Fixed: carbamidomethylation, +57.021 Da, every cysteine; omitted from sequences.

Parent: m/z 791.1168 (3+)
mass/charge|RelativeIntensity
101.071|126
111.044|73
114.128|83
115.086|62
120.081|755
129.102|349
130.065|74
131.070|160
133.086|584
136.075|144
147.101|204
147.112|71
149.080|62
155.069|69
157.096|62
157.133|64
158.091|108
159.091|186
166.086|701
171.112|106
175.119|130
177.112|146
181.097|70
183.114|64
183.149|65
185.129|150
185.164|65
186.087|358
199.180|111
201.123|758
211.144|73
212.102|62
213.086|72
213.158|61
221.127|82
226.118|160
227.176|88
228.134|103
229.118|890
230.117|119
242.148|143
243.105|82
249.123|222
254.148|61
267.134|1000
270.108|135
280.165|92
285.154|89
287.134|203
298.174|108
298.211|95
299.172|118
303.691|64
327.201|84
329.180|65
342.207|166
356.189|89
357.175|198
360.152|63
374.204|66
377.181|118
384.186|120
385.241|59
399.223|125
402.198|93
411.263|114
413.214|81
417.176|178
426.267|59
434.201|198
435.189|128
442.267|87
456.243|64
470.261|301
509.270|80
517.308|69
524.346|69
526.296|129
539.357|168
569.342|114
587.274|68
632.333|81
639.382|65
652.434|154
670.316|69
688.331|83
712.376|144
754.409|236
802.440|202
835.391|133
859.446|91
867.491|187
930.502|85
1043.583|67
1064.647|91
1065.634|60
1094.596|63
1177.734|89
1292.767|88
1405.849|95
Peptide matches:
1. DLIGAVNAIKPTVLIGTSGVGQTF	90%
Modifications: none; Chemical formula: C107H179N27O33; Mass error: +5.4 ppm; Cleavages seen: 9 of 23; Protein's organism: Arabidopsis thaliana; Neutral mass: 2370.329 Da
What each peak is: 166.086 (y1) | 267.134 (y2) | 229.118 (b2) | 399.223 (b4) | 470.261 (b5) | 754.409 (b8) | 867.491 (b9) | 1292.767 (b13) | 1405.849 (b14) | 249.123 (y2-H2O) | 377.181 (y3-H2O) | 434.201 (y4-H2O) | 435.189 (y4-NH3) | 835.391 (y9-H2O) | 201.123 (a2) | 442.267 (a5) | 228.134 (internal GAV) | 242.148 (internal IGA) | 280.165 (internal PTV-H2O) | 285.154 (internal AVN) | 287.134 (internal GQT) | 298.174 (internal PTV) | 299.172 (internal NAI) | 327.201 (internal KPT) | 385.241 (internal LIGT) | 411.263 (internal PTVL) | 524.346 (internal PTVLI) | 101.071 (immonium Q) | 120.081 (immonium F)

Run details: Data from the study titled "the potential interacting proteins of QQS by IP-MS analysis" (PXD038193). This one is from Arabidopsis thaliana. The study looks for proteins that interact with QQS in Arabidopsis anthers at flower stages 12-15. Anthers from plants overexpressing tagged QQS (35S:QQS-Flag or 35S:QQS-GFP) and from wild type were immunoprecipitated with anti-FLAG or anti-GFP and analysed by MS. Wild type serves as the background control for each tag. The sample: material: anthers; time: flower stage 12-15; genotype: QQS overexpression (35S:QQS-Flag); extract: anti-FLAG immunoprecipitation. Peptides were generated by digestion with trypsin. Instrument = LTQ; fragmentation = HCD.